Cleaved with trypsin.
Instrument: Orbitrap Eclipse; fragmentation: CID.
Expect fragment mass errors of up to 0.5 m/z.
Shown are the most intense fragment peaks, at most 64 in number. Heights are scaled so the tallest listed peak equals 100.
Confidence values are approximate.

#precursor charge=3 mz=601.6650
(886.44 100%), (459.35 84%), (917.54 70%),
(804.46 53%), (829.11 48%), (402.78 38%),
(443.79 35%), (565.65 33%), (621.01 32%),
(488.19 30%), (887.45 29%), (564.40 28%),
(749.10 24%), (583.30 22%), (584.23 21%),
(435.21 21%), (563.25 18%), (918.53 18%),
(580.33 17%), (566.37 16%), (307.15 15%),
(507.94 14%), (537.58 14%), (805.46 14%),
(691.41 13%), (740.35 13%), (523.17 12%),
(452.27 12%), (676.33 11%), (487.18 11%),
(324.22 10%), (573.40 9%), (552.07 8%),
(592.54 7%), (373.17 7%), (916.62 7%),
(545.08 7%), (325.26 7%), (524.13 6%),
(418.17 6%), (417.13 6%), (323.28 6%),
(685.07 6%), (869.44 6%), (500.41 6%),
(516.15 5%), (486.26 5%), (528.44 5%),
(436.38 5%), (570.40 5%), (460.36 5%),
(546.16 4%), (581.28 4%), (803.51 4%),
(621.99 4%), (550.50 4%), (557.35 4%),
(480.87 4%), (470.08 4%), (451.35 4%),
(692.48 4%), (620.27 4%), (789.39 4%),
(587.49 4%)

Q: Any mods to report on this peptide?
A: Yes; a TMTpro tag on the N-terminus and carbamidomethylation on C11.

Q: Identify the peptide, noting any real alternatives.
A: [+304.2071]-WAELLPLLQQC[+57.0215]Q
Assignment confidence: firm, 99%

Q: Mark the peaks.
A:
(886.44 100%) [y7+], (459.35 84%) [?], (917.54 70%) [b5+],
(804.46 53%) [b4+], (829.11 48%) [b11++], (402.78 38%) [b4++],
(443.79 35%) [?], (565.65 33%) [?], (621.01 32%) [b8++],
(488.19 30%) [?], (887.45 29%) [y7+ isotope], (564.40 28%) [b7++],
(749.10 24%) [b10++], (583.30 22%) [?], (584.23 21%) [?],
(435.21 21%) [y3+], (563.25 18%) [y4+], (918.53 18%) [b5+ isotope],
(580.33 17%) [?], (566.37 16%) [?], (307.15 15%) [y2+],
(507.94 14%) [b6++], (537.58 14%) [?], (805.46 14%) [b4+ isotope],
(691.41 13%) [b3+], (740.35 13%) [?], (523.17 12%) [?],
(452.27 12%) [?], (676.33 11%) [y5+], (487.18 11%) [?],
(324.22 10%) [?], (573.40 9%) [?], (552.07 8%) [?],
(592.54 7%) [?], (373.17 7%) [?], (916.62 7%) [?],
(545.08 7%) [?], (325.26 7%) [?], (524.13 6%) [?],
(418.17 6%) [y3-NH3+], (417.13 6%) [y3-H2O+], (323.28 6%) [?],
(685.07 6%) [b9++], (869.44 6%) [y7-NH3+], (500.41 6%) [?],
(516.15 5%) [?], (486.26 5%) [?], (528.44 5%) [?],
(436.38 5%) [y3+ isotope], (570.40 5%) [?], (460.36 5%) [?],
(546.16 4%) [?], (581.28 4%) [?], (803.51 4%) [?],
(621.99 4%) [?], (550.50 4%) [?], (557.35 4%) [?],
(480.87 4%) [?], (470.08 4%) [?], (451.35 4%) [?],
(692.48 4%) [b3+ isotope], (620.27 4%) [?], (789.39 4%) [y6+],
(587.49 4%) [?]